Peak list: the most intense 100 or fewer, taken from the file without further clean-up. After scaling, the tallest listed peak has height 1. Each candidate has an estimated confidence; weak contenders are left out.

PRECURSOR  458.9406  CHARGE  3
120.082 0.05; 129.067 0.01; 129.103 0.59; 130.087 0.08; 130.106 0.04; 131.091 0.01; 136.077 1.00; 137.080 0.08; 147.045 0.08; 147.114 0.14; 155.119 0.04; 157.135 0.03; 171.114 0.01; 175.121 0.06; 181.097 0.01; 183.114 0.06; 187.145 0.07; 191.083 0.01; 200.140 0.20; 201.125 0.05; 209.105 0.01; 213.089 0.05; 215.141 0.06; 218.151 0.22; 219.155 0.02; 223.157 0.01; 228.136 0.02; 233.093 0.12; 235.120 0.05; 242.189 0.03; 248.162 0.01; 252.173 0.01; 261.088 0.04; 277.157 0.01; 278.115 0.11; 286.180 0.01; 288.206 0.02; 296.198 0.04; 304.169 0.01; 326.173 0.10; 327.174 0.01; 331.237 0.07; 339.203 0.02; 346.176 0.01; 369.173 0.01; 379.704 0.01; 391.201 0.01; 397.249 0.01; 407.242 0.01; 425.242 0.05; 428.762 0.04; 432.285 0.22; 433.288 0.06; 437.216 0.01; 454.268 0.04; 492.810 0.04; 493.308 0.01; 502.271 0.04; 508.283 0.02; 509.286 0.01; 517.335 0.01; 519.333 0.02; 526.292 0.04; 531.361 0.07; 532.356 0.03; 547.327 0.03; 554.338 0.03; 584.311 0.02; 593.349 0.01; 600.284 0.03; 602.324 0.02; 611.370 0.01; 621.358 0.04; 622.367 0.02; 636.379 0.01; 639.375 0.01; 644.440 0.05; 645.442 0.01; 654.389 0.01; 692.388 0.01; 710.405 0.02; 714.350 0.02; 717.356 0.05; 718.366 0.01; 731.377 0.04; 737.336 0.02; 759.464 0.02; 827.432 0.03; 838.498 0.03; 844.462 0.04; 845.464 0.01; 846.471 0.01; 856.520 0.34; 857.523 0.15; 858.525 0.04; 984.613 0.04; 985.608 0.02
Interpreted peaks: 147.114 y1 +K; 218.151 y2 +A; 331.237 y3 +L; 432.285 y4 +T; 644.440 y6 +LV; 759.464 y7 +D; 856.520 y8 +P; 428.762 y8++; 984.613 y9 +K; 492.810 y9++; 278.115 b2 +YN; 391.201 b3 +I; 731.377 b6 +KPD; 844.462 b7 +L; 129.103 y1-H2O; 130.087 y1-NH3; 200.140 y2-H2O; 201.125 y2-NH3; 838.498 y8-H2O; 261.088 b2-NH3; 502.271 b4-NH3; 714.350 b6-NH3; 827.432 b7-NH3; 187.145 internal TL-CO; 213.089 internal PD; 215.141 internal TL; 228.136 internal NI; 242.189 internal IK; 286.180 internal TLA; 326.173 internal PDL; 425.242 internal PDLV; 454.268 internal IKPD; 526.292 internal PDLVT; 639.375 internal PDLVTL; 136.077 immonium Y; 130.106 y1-H2O isotope; 131.091 y1-NH3 isotope; 137.080 immonium Y isotope; 219.155 y2 isotope; 327.174 internal PDL isotope; 433.288 y4 isotope; 493.308 y9++ isotope; 645.442 y6 isotope; 845.464 b7 isotope; 846.471 b7 2nd isotope; 857.523 y8 isotope; 858.525 y8 2nd isotope; 985.608 y9 isotope
Peptide: YNIKPDLVTLAK [99%]
Chemical formula: C64H107N15O18 | Theoretical neutral mass: 1373.7919 Da | Intensity explained: 78% | Cleavages seen: 10 of 11 | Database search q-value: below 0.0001 | Order taken from the database: Y1-N2

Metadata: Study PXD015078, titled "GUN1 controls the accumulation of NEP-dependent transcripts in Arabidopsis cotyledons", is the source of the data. Origin (species): Arabidopsis thaliana. Recorded for this sample: strain: Col-0; genotype: wild type; material: seedlings (cotyledons); treatment: lincomycin; time: 6 days after sowing; extract: soluble protein fraction. The proteins were cleaved with trypsin. Note that the instrument was Q Exactive.